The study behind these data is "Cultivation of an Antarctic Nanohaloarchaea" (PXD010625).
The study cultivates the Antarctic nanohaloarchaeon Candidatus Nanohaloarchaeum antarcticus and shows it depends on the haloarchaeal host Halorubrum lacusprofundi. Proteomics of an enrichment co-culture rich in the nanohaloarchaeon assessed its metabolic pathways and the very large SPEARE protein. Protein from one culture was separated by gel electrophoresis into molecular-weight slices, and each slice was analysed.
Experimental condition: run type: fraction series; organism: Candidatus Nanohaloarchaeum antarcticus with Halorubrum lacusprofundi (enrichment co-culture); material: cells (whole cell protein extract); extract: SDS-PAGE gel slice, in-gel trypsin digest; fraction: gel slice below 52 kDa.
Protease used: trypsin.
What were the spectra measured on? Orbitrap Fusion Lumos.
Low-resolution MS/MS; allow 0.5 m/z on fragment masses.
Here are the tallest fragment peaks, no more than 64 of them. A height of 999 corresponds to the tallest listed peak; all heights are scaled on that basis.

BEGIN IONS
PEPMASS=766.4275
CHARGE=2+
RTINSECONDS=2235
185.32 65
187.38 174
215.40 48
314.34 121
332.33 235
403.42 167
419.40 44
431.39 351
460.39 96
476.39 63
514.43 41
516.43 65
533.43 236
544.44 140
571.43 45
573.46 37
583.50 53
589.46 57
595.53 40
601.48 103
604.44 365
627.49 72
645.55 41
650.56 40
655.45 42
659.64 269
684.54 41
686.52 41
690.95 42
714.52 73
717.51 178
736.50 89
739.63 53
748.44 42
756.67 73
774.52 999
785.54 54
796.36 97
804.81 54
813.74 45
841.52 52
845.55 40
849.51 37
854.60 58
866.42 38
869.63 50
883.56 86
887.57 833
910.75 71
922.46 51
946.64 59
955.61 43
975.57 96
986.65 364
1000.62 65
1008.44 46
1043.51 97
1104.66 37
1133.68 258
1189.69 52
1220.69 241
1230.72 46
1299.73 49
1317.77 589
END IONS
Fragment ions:
187.38 a2
314.34 y4-18
332.33 y4
419.40 y5
476.39 y6
516.43 y7-17
533.43 y7
604.44 y8
627.49 b6-18
645.55 b6
659.64 y15^2+
717.51 y9
774.52 y10
869.63 y11-18
887.57 y11
910.75 b9-18
986.65 y12
1133.68 y13
1220.69 y14
1299.73 y15-18
1317.77 y15
Best hit: TIPSFVIGIAGGSGAGK
Probability correct: 0.99
Formula: C69H114N18O21; Monoisotopic mass: 1530.8406 Da; Precursor mass error: -0.1 ppm; Observed mass: 1530.840 Da; Order taken from the database: T1-I2, G14-K17